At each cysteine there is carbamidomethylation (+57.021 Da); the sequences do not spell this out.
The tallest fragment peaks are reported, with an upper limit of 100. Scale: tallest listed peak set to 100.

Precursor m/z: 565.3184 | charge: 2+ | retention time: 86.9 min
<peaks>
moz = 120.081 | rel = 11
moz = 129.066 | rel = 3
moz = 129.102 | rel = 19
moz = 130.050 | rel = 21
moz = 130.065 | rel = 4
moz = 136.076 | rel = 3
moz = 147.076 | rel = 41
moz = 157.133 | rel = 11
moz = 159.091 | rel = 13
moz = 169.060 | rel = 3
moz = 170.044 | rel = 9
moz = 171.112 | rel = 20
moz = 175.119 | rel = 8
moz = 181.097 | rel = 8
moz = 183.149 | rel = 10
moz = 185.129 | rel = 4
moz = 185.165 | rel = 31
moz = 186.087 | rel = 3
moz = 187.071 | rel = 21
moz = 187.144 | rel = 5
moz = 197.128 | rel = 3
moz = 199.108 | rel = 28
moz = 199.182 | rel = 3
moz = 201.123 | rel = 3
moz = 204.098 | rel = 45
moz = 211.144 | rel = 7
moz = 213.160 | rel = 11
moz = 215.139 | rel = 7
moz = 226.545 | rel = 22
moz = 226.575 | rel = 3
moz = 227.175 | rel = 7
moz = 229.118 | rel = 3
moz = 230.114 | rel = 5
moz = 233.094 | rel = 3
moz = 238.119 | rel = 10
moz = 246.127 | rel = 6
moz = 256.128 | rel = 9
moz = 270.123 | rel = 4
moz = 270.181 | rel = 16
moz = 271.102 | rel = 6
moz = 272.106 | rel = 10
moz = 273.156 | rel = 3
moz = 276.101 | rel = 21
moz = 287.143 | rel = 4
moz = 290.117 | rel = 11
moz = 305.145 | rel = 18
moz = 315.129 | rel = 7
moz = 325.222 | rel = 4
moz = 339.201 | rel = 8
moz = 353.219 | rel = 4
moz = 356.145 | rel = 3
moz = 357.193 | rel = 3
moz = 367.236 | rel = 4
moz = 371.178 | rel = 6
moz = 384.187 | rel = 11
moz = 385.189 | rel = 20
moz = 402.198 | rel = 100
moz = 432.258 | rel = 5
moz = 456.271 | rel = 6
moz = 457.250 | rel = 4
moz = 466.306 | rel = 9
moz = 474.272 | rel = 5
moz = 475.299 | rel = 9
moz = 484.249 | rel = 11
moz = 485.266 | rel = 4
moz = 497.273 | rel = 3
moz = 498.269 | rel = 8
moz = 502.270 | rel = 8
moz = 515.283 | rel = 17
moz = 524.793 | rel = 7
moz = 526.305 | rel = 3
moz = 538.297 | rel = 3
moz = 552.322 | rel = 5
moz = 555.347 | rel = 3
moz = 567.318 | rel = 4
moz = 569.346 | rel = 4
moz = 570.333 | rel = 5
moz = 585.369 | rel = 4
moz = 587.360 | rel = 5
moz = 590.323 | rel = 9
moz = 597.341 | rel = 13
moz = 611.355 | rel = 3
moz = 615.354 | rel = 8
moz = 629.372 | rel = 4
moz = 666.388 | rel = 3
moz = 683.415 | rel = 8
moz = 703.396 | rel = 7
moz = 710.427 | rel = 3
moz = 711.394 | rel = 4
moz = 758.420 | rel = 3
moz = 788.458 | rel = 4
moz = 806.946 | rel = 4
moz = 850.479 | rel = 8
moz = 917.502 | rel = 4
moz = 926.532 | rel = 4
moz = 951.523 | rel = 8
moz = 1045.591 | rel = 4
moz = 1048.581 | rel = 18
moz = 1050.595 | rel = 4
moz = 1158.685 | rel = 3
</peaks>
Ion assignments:
y1	147.08
y2	204.10
y3	305.15
y4	402.20
y5	515.28
b2	213.16
b3	270.18
b5	502.27
b6	615.35
b9	926.53
y1-H2O	129.07
y1-NH3	130.05
y2-H2O	186.09
y2-NH3	187.07
y4-H2O	384.19
y5-H2O	497.27
b6-H2O	597.34
b7-H2O	710.43
a2	185.17
a5	474.27
a6	587.36
internal-PTG-H2O	238.12
internal-PTG	256.13
internal-GMT-H2O	272.11
internal-GMT	290.12
Plausible peptides:
#1 LVGMTIIPTGQ - very high, 99%
Modified residues: none
Chemical formula: C50H88N12O15S
Calculated monoisotopic mass: 1128.6213 Da
Explained intensity: 45%
Bond coverage: 8 of 10
From protein: Probable 2,3-bisphosphoglycerate-independent phosphoglycerate mutase (apgM, A0ABX5QQ66)
Protein positions: 262-272
Measured neutral mass: 1128.622 Da
Specificity: one end was not made by the enzyme

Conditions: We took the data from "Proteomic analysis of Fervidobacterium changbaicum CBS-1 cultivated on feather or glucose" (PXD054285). The sample material stems from Fervidobacterium changbaicum. The sample: strain: CBS-1; genome: CP026721. The proteins underwent trypsin digestion. Instrument for these spectra: Orbitrap Exploris 480.